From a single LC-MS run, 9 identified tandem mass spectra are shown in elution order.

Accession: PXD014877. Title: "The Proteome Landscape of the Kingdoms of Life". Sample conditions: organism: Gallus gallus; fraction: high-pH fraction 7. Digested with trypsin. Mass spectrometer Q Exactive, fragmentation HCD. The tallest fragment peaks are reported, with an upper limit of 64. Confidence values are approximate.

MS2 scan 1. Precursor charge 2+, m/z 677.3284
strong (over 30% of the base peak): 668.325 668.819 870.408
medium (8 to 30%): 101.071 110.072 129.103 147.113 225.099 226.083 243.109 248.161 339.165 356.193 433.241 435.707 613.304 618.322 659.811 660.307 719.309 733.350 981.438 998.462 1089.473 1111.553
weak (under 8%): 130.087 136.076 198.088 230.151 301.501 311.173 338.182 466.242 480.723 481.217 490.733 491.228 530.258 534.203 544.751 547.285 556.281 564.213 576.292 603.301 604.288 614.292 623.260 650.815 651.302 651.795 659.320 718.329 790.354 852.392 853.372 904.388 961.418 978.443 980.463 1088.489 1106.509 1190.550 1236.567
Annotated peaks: 147.113 [y1]; 248.161 [y2]; 433.241 [y4]; 547.285 [y5]; 618.322 [y6]; 733.350 [y7]; 870.408 [y8]; 435.707 [y8²⁺]; 998.462 [y9]; 1111.553 [y10]; 556.281 [y10²⁺]; 613.304 [y11²⁺]; 243.109 [b2]; 356.193 [b3]; 978.443 [b9]; 1106.509 [b10]; 129.103 [y1-H2O]; 130.087 [y1-NH3]; 230.151 [y2-H2O]; 530.258 [y5-NH3]; 852.392 [y8-H2O]; 980.463 [y9-H2O]; 981.438 [y9-NH3]; 490.733 [y9-H2O²⁺]; 491.228 [y9-NH3²⁺]; 225.099 [b2-H2O]; 226.083 [b2-NH3]; 338.182 [b3-H2O]; 339.165 [b3-NH3]; 466.242 [b4-H2O]; 603.301 [b5-H2O]; 718.329 [b6-H2O]; 719.309 [b6-NH3]; 790.354 [b7-NH3]; 904.388 [b8-NH3]; 961.418 [b9-NH3]; 480.723 [b9-H2O²⁺]; 1088.489 [b10-H2O]; 1089.473 [b10-NH3]; 544.751 [b10-H2O²⁺]; 101.071 [a1]; 668.325 [precursor-H2O²⁺]; 668.819 [precursor-NH3²⁺]; 110.072 [imm(H)]
Peptide call: QNLQHDANGQTK (confidence 0.99)

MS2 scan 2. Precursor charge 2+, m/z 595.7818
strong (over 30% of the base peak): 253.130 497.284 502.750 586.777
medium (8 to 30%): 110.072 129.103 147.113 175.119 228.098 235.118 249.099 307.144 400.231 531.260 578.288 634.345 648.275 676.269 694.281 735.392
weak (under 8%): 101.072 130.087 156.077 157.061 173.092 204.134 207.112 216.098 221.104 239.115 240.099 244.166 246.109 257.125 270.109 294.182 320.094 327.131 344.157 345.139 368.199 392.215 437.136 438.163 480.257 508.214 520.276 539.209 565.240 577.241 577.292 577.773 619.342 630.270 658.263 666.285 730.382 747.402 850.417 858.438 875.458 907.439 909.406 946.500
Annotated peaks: 175.119 [y1]; 400.231 [y3]; 497.284 [y4]; 634.345 [y5]; 735.392 [y6]; 368.199 [y6²⁺]; 850.417 [y7]; 907.439 [y8]; 502.750 [y9²⁺]; 531.260 [y10²⁺]; 694.281 [b7]; 480.257 [y4-NH3]; 438.163 [b5-H2O]; 539.209 [b6-H2O]; 676.269 [b7-H2O]; 666.285 [a7]; 586.777 [precursor-H2O²⁺]; 221.104 [int TH-H2O]; 235.118 [int HP]; 239.115 [int TH]; 270.109 [int PGD]; 327.131 [int GPGD]; 508.214 [int PGDTH]; 101.072 [imm(Q)]; 110.072 [imm(H)]
Peptide call: EGPGDTHPPQR (confidence 0.99)

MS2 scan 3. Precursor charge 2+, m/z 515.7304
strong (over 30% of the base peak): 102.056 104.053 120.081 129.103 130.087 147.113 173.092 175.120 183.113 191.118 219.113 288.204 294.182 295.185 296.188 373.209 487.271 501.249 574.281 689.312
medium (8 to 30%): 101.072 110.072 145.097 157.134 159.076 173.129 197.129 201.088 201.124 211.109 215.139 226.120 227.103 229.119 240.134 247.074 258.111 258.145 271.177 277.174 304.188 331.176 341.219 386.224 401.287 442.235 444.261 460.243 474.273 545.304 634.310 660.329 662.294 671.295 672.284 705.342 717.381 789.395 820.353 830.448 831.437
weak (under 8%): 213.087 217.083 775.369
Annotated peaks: 147.113 [y1]; 373.209 [y3]; 460.243 [y4]; 574.281 [y5]; 689.312 [y6]; 820.353 [y7]; 211.109 [b2]; 129.103 [y1-H2O]; 130.087 [y1-NH3]; 258.145 [y2-H2O]; 442.235 [y4-H2O]; 671.295 [y6-H2O]; 672.284 [y6-NH3]; 183.113 [a2]; 101.072 [imm(Q)]; 102.056 [imm(E)]; 104.053 [imm(M)]
Peptide call: [Gln->pyro-Glu]-QVMDNSPEK (confidence 0.99)

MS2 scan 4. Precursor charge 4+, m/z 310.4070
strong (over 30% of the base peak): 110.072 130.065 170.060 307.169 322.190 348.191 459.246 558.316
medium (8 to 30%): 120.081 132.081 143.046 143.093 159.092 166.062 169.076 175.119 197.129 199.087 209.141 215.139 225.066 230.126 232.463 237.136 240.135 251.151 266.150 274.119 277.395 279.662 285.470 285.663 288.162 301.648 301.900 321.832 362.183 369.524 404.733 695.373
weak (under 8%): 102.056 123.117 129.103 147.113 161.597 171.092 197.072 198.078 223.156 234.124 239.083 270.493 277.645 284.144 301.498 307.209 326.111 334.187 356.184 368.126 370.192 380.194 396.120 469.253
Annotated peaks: 175.119 [y1]; 322.190 [y2]; 161.597 [y2²⁺]; 459.246 [y3]; 230.126 [y3²⁺]; 558.316 [y4]; 279.662 [y4²⁺]; 695.373 [y5]; 348.191 [y5²⁺]; 232.463 [y5³⁺]; 404.733 [y6²⁺]; 469.253 [y7²⁺]; 274.119 [a2]; 209.141 [int HV-CO]; 223.156 [int LH-CO]; 237.136 [int HV]; 251.151 [int LH]; 362.183 [int ELH-H2O]; 380.194 [int ELH]; 102.056 [imm(E)]; 110.072 [imm(H)]; 120.081 [imm(F)]; 159.092 [imm(W)]
Peptide call: DWELHVHFR (confidence 0.99)

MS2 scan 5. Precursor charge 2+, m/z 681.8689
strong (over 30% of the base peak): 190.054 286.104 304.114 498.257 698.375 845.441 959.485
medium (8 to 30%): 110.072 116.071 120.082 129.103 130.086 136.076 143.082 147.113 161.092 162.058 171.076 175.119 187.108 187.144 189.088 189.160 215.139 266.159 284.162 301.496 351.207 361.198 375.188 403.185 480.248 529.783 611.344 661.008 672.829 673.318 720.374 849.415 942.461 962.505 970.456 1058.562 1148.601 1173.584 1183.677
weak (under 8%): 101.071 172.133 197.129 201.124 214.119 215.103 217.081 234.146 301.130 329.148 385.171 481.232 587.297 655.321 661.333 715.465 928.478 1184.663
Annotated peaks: 147.113 [y1]; 234.146 [y2]; 720.374 [y6]; 849.415 [y7]; 962.505 [y8]; 1148.601 [y10]; 215.139 [b2]; 129.103 [y1-H2O]; 130.086 [y1-NH3]; 197.129 [b2-H2O]; 284.162 [b3-H2O]; 187.144 [a2]; 101.071 [imm(Q)]
Peptide call: ITSVLEMQNLSK (confidence 0.90)
Another precursor seems to contribute: STDVNFSLHWR [z=2] - 175.119 [y1]; 189.088 [b2]; 304.114 [b3]; 361.198 [y2]; 403.185 [b4]; 498.257 [y3]; 611.344 [y4]; 698.375 [y5]; 845.441 [y6]; 959.485 [y7]; 1058.562 [y8]; 1173.584 [y9]

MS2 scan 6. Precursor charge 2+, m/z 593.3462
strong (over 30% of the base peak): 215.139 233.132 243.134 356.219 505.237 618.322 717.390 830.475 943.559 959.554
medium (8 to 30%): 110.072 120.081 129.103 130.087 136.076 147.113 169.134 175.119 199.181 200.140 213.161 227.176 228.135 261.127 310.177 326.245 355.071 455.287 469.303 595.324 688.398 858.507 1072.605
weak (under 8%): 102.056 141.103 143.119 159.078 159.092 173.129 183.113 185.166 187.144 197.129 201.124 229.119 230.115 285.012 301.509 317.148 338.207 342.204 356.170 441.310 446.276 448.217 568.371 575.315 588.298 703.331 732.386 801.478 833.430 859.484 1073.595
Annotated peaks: 175.119 [y1]; 448.217 [y4]; 505.237 [y5]; 618.322 [y6]; 717.390 [y7]; 830.475 [y8]; 943.559 [y9]; 1072.605 [y10]; 243.134 [b2]; 356.219 [b3]; 469.303 [b4]; 568.371 [b5]; 338.207 [b3-H2O]; 215.139 [a2]; 441.310 [a4]; 159.078 [int GT]; 185.166 [int LV-CO]; 199.181 [int IL-CO]; 213.161 [int LV]; 227.176 [int IL]; 326.245 [int ILV]; 455.287 [int EILV]; 102.056 [imm(E)]
Peptide call: IEILVLGTGDR (confidence 0.99)

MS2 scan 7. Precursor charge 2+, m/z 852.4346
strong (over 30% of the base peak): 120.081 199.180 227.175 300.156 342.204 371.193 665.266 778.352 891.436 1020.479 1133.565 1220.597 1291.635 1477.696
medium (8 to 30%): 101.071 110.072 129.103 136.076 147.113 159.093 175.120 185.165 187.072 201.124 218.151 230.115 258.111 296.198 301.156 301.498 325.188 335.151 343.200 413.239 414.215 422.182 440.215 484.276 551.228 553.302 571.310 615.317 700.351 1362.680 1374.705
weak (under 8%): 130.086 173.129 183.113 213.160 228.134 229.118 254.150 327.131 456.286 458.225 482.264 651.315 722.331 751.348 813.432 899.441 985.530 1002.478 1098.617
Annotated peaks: 175.120 [y1]; 335.151 [y2]; 422.182 [y3]; 551.228 [y4]; 665.266 [y5]; 778.352 [y6]; 891.436 [y7]; 1020.479 [y8]; 1133.565 [y9]; 1220.597 [y10]; 1291.635 [y11]; 1362.680 [y12]; 1477.696 [y13]; 227.175 [b2]; 342.204 [b3]; 413.239 [b4]; 484.276 [b5]; 571.310 [b6]; 813.432 [b8]; 1002.478 [y8-H2O]; 553.302 [b6-H2O]; 199.180 [a2]; 456.286 [a5]; 173.129 [int SL-CO]; 183.113 [int SL-H2O]; 187.072 [int DA]; 201.124 [int SL]; 228.134 [int LN]; 229.118 [int LD]; 230.115 [int AAS]; 258.111 [int DAA]; 300.156 [int LDA]; 343.200 [int AASL]; 371.193 [int LDAA]
Peptide call: ILDAASLELLNESC[Carbamidomethyl]R (confidence 0.99)

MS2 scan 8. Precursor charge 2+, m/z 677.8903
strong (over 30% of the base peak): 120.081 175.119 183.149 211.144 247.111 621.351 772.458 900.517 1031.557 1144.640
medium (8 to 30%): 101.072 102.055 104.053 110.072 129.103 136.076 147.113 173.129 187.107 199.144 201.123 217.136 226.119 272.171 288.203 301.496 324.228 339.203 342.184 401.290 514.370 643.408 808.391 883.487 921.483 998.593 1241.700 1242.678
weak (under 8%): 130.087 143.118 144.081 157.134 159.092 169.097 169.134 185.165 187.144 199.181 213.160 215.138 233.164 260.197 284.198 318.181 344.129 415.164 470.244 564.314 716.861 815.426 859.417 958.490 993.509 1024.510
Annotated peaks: 175.119 [y1]; 288.203 [y2]; 401.290 [y3]; 514.370 [y4]; 772.458 [y6]; 900.517 [y7]; 1031.557 [y8]; 1144.640 [y9]; 1241.700 [y10]; 621.351 [y10²⁺]; 211.144 [b2]; 324.228 [b3]; 883.487 [y7-NH3]; 564.314 [y9-NH3²⁺]; 183.149 [a2]; 342.184 [int PLM]; 470.244 [int PLMQ]; 101.072 [imm(Q)]; 102.055 [imm(E)]; 104.053 [imm(M)]
Peptide call: IPLMQEEILLR (confidence 0.99)

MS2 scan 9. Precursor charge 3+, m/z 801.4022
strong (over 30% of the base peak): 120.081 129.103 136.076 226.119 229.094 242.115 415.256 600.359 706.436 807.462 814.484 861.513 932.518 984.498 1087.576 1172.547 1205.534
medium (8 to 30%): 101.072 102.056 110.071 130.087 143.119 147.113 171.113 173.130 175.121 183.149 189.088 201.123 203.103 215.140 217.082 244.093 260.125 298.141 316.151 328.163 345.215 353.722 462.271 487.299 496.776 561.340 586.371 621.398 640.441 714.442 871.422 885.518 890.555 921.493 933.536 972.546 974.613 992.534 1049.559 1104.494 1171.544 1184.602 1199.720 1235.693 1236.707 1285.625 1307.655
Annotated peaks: 147.113 [y1]; 871.422 [y7]; 984.498 [y8]; 1184.602 [y10]; 1087.576 [y20²⁺]; 229.094 [b2]; 328.163 [b3]; 129.103 [y1-H2O]; 130.087 [y1-NH3]; 101.072 [imm(Q)]; 102.056 [imm(E)]; 110.071 [imm(H)]
Peptide call: NNVM[Oxidation]GLISSGTQSILEEESHIK (confidence 0.90)